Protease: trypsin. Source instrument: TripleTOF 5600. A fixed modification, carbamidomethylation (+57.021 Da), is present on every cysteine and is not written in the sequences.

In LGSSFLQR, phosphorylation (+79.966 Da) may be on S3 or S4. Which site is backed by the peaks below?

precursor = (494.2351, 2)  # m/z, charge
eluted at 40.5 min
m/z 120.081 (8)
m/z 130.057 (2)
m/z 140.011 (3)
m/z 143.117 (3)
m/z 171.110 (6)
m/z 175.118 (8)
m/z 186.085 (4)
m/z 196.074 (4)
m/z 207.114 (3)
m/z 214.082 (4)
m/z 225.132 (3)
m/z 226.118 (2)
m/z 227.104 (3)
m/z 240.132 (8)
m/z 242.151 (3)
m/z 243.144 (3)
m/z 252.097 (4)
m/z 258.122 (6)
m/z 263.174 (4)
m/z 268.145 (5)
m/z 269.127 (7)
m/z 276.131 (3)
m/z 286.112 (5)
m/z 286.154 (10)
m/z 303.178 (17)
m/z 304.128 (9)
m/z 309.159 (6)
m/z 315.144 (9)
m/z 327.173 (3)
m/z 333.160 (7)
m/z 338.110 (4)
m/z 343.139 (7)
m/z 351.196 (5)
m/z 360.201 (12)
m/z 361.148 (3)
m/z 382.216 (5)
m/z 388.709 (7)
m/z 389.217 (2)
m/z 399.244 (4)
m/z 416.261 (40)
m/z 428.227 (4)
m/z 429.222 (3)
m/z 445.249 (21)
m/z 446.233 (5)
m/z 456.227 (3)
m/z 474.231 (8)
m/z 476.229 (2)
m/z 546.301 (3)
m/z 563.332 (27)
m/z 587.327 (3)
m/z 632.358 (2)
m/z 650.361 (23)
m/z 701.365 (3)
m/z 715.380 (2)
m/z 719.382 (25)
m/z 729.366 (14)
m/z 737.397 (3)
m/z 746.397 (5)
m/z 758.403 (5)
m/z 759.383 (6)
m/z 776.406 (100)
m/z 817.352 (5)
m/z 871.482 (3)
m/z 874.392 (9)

A fit to b3+ at 338.110 and y5+ at 650.361 is obtained with S3 and not with S4. Localized to S3: LGS(+79.97)SFLQR.

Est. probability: 0.99
Ions assigned: 120.081 (imm F); 143.117 (a2+); 171.110 (b2+); 175.118 (y1+); 240.132 (b3-H3PO4+); 242.151 (LQ internal); 286.154 (y2-NH3+); 303.178 (y2+); 338.110 (b3+); 360.201 (y6-H3PO4++); 388.709 (y7-H3PO4++); 389.217 (FLQ internal); 416.261 (y3+); 445.249 (precursor-H3PO4++); 474.231 (b5-H3PO4+); 546.301 (y4-NH3+); 563.332 (y4+); 587.327 (b6-H3PO4+); 632.358 (y5-H2O+); 650.361 (y5+); 715.380 (b7-H3PO4+); 719.382 (y6-H3PO4+); 776.406 (y7-H3PO4+); 817.352 (y6+); 874.392 (y7+)